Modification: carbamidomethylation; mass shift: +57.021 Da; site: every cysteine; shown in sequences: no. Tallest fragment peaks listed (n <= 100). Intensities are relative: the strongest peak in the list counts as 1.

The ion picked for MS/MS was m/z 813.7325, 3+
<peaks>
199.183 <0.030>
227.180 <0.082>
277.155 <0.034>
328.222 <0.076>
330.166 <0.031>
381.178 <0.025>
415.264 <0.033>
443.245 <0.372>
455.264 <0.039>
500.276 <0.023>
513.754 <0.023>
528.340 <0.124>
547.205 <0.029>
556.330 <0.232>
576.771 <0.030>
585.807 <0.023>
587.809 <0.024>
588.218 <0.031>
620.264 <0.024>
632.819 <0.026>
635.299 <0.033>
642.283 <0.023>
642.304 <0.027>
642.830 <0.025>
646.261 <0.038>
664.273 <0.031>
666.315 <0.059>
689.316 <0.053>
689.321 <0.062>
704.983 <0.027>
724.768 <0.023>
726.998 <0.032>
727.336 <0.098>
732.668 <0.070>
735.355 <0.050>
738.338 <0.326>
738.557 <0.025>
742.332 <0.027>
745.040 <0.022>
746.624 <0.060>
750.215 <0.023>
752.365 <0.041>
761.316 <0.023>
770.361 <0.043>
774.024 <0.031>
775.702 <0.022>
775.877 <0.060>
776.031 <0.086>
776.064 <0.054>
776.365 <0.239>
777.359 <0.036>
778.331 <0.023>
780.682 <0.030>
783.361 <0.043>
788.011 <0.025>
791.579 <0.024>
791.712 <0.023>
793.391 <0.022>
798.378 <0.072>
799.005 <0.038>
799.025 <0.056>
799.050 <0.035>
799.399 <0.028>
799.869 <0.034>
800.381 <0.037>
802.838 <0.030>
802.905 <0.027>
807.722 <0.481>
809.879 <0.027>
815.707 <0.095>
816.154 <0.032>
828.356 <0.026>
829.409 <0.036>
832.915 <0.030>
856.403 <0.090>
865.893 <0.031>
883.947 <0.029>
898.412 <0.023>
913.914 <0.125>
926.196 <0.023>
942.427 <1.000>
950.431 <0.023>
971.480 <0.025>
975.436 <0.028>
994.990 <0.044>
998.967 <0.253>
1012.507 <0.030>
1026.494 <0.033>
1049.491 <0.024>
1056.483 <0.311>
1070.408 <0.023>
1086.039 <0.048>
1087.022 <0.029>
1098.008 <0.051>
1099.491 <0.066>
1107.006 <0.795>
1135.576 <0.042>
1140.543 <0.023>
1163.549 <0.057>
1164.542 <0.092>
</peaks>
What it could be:
1) ILTDIGDNQSIENHLSTYSYR: secure
Elemental formula: C105H163N29O38 | Theoretical neutral mass: 2438.1714 Da | Error: +1.8 ppm | Share of listed intensity explained: 66% | Backbone bonds with an ion: 14 of 20 | Precursor neutral mass: 2438.176 Da | Order taken from the database: N8-Q9, S10-I11, T17-R21
What each peak is: y5 = 689.321, y6 = 776.365, y8 = 1026.494, y8++ = 513.754, y9 = 1140.543, y10++ = 635.299, y12++ = 735.355, y14++ = 856.403, y15++ = 913.914, y16++ = 942.427, y17++ = 998.967, y18++ = 1056.483, y19++ = 1107.006, y19+++ = 738.338, y20++ = 1163.549, y20+++ = 776.031, b2 = 227.180, b3 = 328.222, b4 = 443.245, b5 = 556.330, b14++ = 775.877, y19-H2O++ = 1098.008, a2 = 199.183, a5 = 528.340, precursor-H2O+++ = 807.722, internal-LTD = 330.166

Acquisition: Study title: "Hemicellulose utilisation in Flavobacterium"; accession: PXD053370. Species: Flavobacterium sp. F52. Sample conditions: material: whole cells; medium: minimal A medium with glucose. Proteolytic enzyme: trypsin. Instrument used: Orbitrap Fusion.